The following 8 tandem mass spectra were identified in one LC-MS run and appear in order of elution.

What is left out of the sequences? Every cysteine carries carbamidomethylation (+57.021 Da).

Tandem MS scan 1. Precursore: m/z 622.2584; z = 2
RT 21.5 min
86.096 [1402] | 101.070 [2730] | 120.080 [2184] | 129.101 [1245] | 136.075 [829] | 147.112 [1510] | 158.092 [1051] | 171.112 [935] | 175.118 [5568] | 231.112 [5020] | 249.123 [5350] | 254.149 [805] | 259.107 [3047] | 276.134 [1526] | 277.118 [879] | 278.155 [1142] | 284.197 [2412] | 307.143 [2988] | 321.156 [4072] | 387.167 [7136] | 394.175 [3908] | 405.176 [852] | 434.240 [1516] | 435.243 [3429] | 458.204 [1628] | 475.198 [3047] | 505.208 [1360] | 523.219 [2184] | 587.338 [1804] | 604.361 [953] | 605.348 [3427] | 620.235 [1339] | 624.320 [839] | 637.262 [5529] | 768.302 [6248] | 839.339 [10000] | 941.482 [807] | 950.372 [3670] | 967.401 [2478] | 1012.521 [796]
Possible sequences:
1. EFQAMNESCK	high, 99%
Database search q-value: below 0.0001
Protein: Uncharacterized protein (TGME49_229640, S8F075)
Peak identities:
86.096 [1402] = ? | 101.070 [2730] = Imm-Q | 120.080 [2184] = Imm-F | 129.101 [1245] = y(1)-H2O | 136.075 [829] = ? | 147.112 [1510] = y(1) | 158.092 [1051] = ? | 171.112 [935] = ? | 175.118 [5568] = ? | 231.112 [5020] = ? | 249.123 [5350] = a(2) | 254.149 [805] = ? | 259.107 [3047] = b(2)-H2O | 276.134 [1526] = int(FQ) | 277.118 [879] = b(2) | 278.155 [1142] = ? | 284.197 [2412] = ? | 307.143 [2988] = y(2) | 321.156 [4072] = ? | 387.167 [7136] = b(3)-H2O | 394.175 [3908] = y(3) | 405.176 [852] = b(3) | 434.240 [1516] = ? | 435.243 [3429] = ? | 458.204 [1628] = b(4)-H2O | 475.198 [3047] = y(8)-H2O^2 | 505.208 [1360] = y(4)-H2O | 523.219 [2184] = y(4) | 587.338 [1804] = ? | 604.361 [953] = ? | 605.348 [3427] = ? | 620.235 [1339] = y(5)-NH3 | 624.320 [839] = ? | 637.262 [5529] = y(5) | 768.302 [6248] = y(6) | 839.339 [10000] = y(7) | 941.482 [807] = ? | 950.372 [3670] = y(8)-NH3 | 967.401 [2478] = y(8) | 1012.521 [796] = ?

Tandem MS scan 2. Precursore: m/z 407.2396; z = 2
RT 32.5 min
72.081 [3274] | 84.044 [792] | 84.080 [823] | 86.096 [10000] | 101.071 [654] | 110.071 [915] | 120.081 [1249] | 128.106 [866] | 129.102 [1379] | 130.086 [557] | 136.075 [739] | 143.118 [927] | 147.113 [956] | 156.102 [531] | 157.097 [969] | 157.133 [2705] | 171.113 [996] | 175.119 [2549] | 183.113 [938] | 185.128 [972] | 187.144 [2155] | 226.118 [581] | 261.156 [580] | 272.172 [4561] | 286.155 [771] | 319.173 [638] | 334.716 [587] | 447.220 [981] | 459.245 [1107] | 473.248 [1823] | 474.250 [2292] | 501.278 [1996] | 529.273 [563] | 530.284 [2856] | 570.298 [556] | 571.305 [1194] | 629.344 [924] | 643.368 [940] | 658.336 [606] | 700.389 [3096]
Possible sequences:
1. LGLAFHR	high, 99%
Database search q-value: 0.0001
Protein: Cysteine repeat modular protein A (TGRH88_069420, A0A7J6K144)
Peak identities:
72.081 [3274] = ? | 84.044 [792] = ? | 84.080 [823] = ? | 86.096 [10000] = Imm-L/I | 101.071 [654] = ? | 110.071 [915] = Imm-H | 120.081 [1249] = Imm-F | 128.106 [866] = ? | 129.102 [1379] = ? | 130.086 [557] = ? | 136.075 [739] = ? | 143.118 [927] = a(2) | 147.113 [956] = ? | 156.102 [531] = ? | 157.097 [969] = ? | 157.133 [2705] = ? | 171.113 [996] = b(2) | 175.119 [2549] = y(1) | 183.113 [938] = ? | 185.128 [972] = ? | 187.144 [2155] = ? | 226.118 [581] = ? | 261.156 [580] = ? | 272.172 [4561] = ? | 286.155 [771] = ? | 319.173 [638] = ? | 334.716 [587] = ? | 447.220 [981] = ? | 459.245 [1107] = y(3) | 473.248 [1823] = ? | 474.250 [2292] = ? | 501.278 [1996] = ? | 529.273 [563] = ? | 530.284 [2856] = y(4) | 570.298 [556] = ? | 571.305 [1194] = ? | 629.344 [924] = ? | 643.368 [940] = y(5) | 658.336 [606] = ? | 700.389 [3096] = y(6)

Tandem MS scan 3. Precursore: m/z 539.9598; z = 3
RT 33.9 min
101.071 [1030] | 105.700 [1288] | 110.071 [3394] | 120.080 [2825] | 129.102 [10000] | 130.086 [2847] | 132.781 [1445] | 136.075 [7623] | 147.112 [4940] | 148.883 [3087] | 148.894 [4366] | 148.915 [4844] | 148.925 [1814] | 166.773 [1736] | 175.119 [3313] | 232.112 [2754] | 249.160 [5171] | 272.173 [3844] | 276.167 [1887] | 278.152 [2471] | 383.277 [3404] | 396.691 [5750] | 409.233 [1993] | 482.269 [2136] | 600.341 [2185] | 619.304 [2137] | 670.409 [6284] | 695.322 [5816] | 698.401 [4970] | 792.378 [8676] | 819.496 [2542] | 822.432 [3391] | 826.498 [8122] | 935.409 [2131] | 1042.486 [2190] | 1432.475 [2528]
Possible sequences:
1. LLRPSMKPGGTAMMK	fairly high, 90%
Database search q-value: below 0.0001
Protein: Myosin F (TGME49_278870, A0A125YRU2)
Peak identities:
101.071 [1030] = ? | 105.700 [1288] = ? | 110.071 [3394] = ? | 120.080 [2825] = ? | 129.102 [10000] = y(1)-H2O | 130.086 [2847] = y(1)-NH3 | 132.781 [1445] = ? | 136.075 [7623] = ? | 147.112 [4940] = y(1) | 148.883 [3087] = ? | 148.894 [4366] = ? | 148.915 [4844] = ? | 148.925 [1814] = ? | 166.773 [1736] = ? | 175.119 [3313] = ? | 232.112 [2754] = ? | 249.160 [5171] = ? | 272.173 [3844] = ? | 276.167 [1887] = ? | 278.152 [2471] = y(2) | 383.277 [3404] = b(3) | 396.691 [5750] = y(8)^2 | 409.233 [1993] = ? | 482.269 [2136] = ? | 600.341 [2185] = ? | 619.304 [2137] = ? | 670.409 [6284] = a(6) | 695.322 [5816] = y(7) | 698.401 [4970] = b(6) | 792.378 [8676] = y(8) | 819.496 [2542] = ? | 822.432 [3391] = ? | 826.498 [8122] = b(7) | 935.409 [2131] = ? | 1042.486 [2190] = ? | 1432.475 [2528] = ?

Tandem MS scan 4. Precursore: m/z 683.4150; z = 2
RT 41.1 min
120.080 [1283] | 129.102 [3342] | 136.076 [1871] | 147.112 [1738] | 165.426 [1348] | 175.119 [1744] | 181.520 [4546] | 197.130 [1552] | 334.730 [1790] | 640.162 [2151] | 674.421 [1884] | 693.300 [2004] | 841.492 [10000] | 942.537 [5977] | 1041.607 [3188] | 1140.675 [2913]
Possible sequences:
1. KPVVTPGTLGIQR	fairly high, 90%
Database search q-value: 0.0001
Protein: Doublecortin domain-containing protein (TGME49_256030, A0A125YHL5)
Peak identities:
120.080 [1283] = ? | 129.102 [3342] = ? | 136.076 [1871] = ? | 147.112 [1738] = ? | 165.426 [1348] = ? | 175.119 [1744] = y(1) | 181.520 [4546] = ? | 197.130 [1552] = int(PV) | 334.730 [1790] = ? | 640.162 [2151] = ? | 674.421 [1884] = ? | 693.300 [2004] = ? | 841.492 [10000] = y(8) | 942.537 [5977] = y(9) | 1041.607 [3188] = y(10) | 1140.675 [2913] = y(11)

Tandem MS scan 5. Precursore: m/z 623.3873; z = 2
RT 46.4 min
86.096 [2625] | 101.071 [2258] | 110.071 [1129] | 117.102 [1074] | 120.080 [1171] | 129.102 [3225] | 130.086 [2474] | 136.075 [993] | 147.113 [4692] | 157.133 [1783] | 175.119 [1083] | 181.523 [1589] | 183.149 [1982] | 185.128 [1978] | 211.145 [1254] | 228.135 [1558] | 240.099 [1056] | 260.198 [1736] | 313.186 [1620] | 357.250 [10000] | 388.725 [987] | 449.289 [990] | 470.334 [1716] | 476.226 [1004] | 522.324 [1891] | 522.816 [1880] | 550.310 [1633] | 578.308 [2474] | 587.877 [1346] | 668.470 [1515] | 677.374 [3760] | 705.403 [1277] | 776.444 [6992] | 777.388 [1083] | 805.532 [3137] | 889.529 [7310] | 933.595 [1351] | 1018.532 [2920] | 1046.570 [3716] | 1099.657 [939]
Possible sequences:
1. ALQQHVVIPLK	high, 99%
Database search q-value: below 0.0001
Protein: Transmembrane protein (TGME49_216180, A0A125YZ88)
Peak identities:
86.096 [2625] = Imm-L/I | 101.071 [2258] = Imm-Q | 110.071 [1129] = Imm-H | 117.102 [1074] = ? | 120.080 [1171] = ? | 129.102 [3225] = y(1)-H2O | 130.086 [2474] = y(1)-NH3 | 136.075 [993] = ? | 147.113 [4692] = y(1) | 157.133 [1783] = a(2) | 175.119 [1083] = ? | 181.523 [1589] = ? | 183.149 [1982] = int(IP-CO) | 185.128 [1978] = b(2) | 211.145 [1254] = int(IP) | 228.135 [1558] = ? | 240.099 [1056] = ? | 260.198 [1736] = y(2) | 313.186 [1620] = b(3) | 357.250 [10000] = y(3) | 388.725 [987] = b(7)^2 | 449.289 [990] = int(HVVI) | 470.334 [1716] = y(4) | 476.226 [1004] = ? | 522.324 [1891] = ? | 522.816 [1880] = y(9)-NH3^2 | 550.310 [1633] = a(5) | 578.308 [2474] = b(5) | 587.877 [1346] = y(10)^2 | 668.470 [1515] = y(6) | 677.374 [3760] = b(6) | 705.403 [1277] = ? | 776.444 [6992] = b(7) | 777.388 [1083] = ? | 805.532 [3137] = y(7) | 889.529 [7310] = b(8) | 933.595 [1351] = y(8) | 1018.532 [2920] = ? | 1046.570 [3716] = ? | 1099.657 [939] = b(10)

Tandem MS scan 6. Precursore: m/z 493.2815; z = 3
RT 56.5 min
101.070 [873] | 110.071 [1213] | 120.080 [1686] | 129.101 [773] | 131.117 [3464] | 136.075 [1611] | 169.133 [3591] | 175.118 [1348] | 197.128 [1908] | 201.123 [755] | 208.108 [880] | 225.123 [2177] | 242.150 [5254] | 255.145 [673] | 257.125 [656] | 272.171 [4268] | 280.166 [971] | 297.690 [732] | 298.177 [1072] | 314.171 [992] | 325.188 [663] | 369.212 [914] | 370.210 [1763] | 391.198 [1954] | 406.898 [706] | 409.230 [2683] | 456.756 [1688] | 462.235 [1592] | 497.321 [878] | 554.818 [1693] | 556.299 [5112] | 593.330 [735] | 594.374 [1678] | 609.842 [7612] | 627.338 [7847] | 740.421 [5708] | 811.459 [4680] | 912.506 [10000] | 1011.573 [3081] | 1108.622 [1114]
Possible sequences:
1. LQQPVTALAFHPR	high, 99%
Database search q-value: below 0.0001
Protein: Ribosome biogenesis protein BOP1 homolog (TGME49_301390, A0A125YLE8)
Peak identities:
101.070 [873] = Imm-Q | 110.071 [1213] = Imm-H | 120.080 [1686] = Imm-F | 129.101 [773] = ? | 131.117 [3464] = ? | 136.075 [1611] = ? | 169.133 [3591] = int(PV-CO) | 175.118 [1348] = y(1) | 197.128 [1908] = int(PV) | 201.123 [755] = int(VT) | 208.108 [880] = ? | 225.123 [2177] = b(2)-NH3 | 242.150 [5254] = b(2) | 255.145 [673] = y(2)-NH3 | 257.125 [656] = int(QQ) | 272.171 [4268] = y(2) | 280.166 [971] = int(PVT-H2O) | 297.690 [732] = ? | 298.177 [1072] = int(PVT) | 314.171 [992] = y(5)^2 | 325.188 [663] = int(QPV) | 369.212 [914] = int(PVTA) | 370.210 [1763] = b(3) | 391.198 [1954] = ? | 406.898 [706] = ? | 409.230 [2683] = y(3) | 456.756 [1688] = y(8)^2 | 462.235 [1592] = ? | 497.321 [878] = ? | 554.818 [1693] = y(10)^2 | 556.299 [5112] = y(4) | 593.330 [735] = ? | 594.374 [1678] = ? | 609.842 [7612] = y(11)-H2O^2 | 627.338 [7847] = y(5) | 740.421 [5708] = y(6) | 811.459 [4680] = y(7) | 912.506 [10000] = y(8) | 1011.573 [3081] = y(9) | 1108.622 [1114] = y(10)

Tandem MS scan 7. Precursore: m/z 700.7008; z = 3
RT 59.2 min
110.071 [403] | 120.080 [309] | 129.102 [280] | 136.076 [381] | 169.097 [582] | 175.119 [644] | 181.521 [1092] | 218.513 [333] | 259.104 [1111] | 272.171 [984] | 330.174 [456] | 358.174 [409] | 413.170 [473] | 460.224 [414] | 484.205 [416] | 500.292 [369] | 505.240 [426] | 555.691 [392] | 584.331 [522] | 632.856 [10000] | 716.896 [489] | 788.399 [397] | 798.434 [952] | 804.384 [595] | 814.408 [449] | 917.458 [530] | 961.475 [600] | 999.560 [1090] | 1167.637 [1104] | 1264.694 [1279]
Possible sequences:
1. SGNVFYPAPPAPTGQAELKR	fairly high, 90%
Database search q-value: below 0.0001
Protein: Uncharacterized protein (TGME49_274160, S8F5F5)
Peak identities:
110.071 [403] = ? | 120.080 [309] = Imm-F | 129.102 [280] = ? | 136.076 [381] = Imm-Y | 169.097 [582] = int(PA) | 175.119 [644] = y(1) | 181.521 [1092] = ? | 218.513 [333] = ? | 259.104 [1111] = b(3) | 272.171 [984] = ? | 330.174 [456] = ? | 358.174 [409] = b(4) | 413.170 [473] = ? | 460.224 [414] = ? | 484.205 [416] = ? | 500.292 [369] = y(9)^2 | 505.240 [426] = b(5) | 555.691 [392] = ? | 584.331 [522] = y(11)^2 | 632.856 [10000] = y(12)^2 | 716.896 [489] = y(14)^2 | 788.399 [397] = ? | 798.434 [952] = y(15)^2 | 804.384 [595] = ? | 814.408 [449] = ? | 917.458 [530] = ? | 961.475 [600] = ? | 999.560 [1090] = y(9) | 1167.637 [1104] = y(11) | 1264.694 [1279] = y(12)

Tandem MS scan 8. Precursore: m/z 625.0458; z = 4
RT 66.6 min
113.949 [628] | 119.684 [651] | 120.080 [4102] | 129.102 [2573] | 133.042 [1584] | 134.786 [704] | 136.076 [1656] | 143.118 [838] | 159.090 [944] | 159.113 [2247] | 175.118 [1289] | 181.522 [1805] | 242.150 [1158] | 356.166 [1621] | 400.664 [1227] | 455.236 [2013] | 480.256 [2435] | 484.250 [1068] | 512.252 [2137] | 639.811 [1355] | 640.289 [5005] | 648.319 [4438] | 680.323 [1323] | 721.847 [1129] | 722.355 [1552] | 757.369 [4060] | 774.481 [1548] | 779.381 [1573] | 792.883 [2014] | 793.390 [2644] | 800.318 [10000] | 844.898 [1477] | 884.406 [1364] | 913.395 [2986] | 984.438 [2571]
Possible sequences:
1. KGLKPDSPNQDDFAALCCSAFR	fairly high, 90%
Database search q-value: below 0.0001
Protein: PP2C, putative (TGME49_281580, S8GP58)
Peak identities:
113.949 [628] = ? | 119.684 [651] = ? | 120.080 [4102] = Imm-F | 129.102 [2573] = ? | 133.042 [1584] = Imm-C(cam) | 134.786 [704] = ? | 136.076 [1656] = ? | 143.118 [838] = ? | 159.090 [944] = ? | 159.113 [2247] = ? | 175.118 [1289] = y(1) | 181.522 [1805] = ? | 242.150 [1158] = ? | 356.166 [1621] = ? | 400.664 [1227] = y(6)^2 | 455.236 [2013] = ? | 480.256 [2435] = y(4) | 484.250 [1068] = ? | 512.252 [2137] = ? | 639.811 [1355] = b(12)-NH3^2 | 640.289 [5005] = y(5) | 648.319 [4438] = b(12)^2 | 680.323 [1323] = ? | 721.847 [1129] = b(13)^2 | 722.355 [1552] = b(13)^2 isotope | 757.369 [4060] = b(14)^2 | 774.481 [1548] = ? | 779.381 [1573] = ? | 792.883 [2014] = b(15)^2 | 793.390 [2644] = b(15)^2 isotope | 800.318 [10000] = y(6) | 844.898 [1477] = ? | 884.406 [1364] = ? | 913.395 [2986] = y(7) | 984.438 [2571] = y(8)

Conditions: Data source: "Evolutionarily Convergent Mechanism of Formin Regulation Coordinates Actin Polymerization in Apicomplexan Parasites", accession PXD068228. Source organism: Toxoplasma gondii ME49. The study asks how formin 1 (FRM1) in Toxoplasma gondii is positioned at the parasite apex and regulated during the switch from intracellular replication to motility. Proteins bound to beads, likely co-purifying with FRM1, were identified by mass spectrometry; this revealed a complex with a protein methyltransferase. The peptides result from digestion with trypsin. Spectrometer: Orbitrap Eclipse.